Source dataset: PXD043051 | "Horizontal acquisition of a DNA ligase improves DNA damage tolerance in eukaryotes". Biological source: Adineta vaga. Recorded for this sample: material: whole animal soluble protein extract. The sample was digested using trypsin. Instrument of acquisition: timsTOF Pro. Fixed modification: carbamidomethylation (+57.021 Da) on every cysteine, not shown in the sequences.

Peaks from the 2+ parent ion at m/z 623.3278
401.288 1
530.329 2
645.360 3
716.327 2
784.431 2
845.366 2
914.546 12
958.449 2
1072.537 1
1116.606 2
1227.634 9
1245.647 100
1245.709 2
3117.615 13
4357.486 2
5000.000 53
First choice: ESDIRDEILR
How sure: 90%
Modified residues: none
Molecular formula: C51H88N16O20
Precursor mass error: +4.0 ppm
Share of listed intensity explained: 61%
Bonds covered: 6 of 9
Residues the ladder does not order: S2-D3, I4-R5, L9-R10
Interpreted peaks: 401.288 = y3, 530.329 = y4, 645.360 = y5, 716.327 = b6, 784.431 = y6-NH3, 845.366 = b7, 914.546 = y7, 958.449 = b8, 1116.606 = y9, 1245.647 = p